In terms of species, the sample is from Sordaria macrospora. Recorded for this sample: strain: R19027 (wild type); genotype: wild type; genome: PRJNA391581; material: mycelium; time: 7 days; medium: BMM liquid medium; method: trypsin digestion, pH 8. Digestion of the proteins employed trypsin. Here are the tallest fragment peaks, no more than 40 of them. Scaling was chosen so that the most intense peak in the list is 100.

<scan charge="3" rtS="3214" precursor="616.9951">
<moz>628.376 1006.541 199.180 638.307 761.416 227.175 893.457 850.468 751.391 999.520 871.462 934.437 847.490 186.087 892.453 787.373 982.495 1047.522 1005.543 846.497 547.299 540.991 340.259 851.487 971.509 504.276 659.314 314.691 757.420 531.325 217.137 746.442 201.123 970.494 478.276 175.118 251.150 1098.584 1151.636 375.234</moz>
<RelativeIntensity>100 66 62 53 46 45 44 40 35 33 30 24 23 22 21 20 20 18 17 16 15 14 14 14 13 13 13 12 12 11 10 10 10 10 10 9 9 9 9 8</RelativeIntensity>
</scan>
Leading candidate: HILNC[Carbamidomethyl]LVQNEPGVLSR [99%]
Modified residues: carbamidomethylation on C5
Matched intensity: 38%
Backbone bonds with an ion: 11 of 15
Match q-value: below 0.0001
Protein match: ACT domain-containing protein (SMACR_02388, A0A8S8ZRP7)
Species: Sordaria macrospora
Order not fixed by the main ion series: H1-I2, L3-N4, G12-V13, L14-S15
Assigned peaks:
- y1, 175.118
- y3, 375.234
- y5, 531.325
- y6, 628.376
- y6(2+), 314.691
- y7, 757.420
- y8, 871.462
- y9, 999.520
- y10, 1098.584
- b2, 251.150
- b4, 478.276
- b5, 638.307
- b6, 751.391
- y9-NH3, 982.495
- int(LS), 201.123
Probable second peptide in the scan: LILMGSITGQAK [z=2] - b2 227.175, b3 340.259, y5 504.276, y8 761.416, y9 892.453, y10 1005.543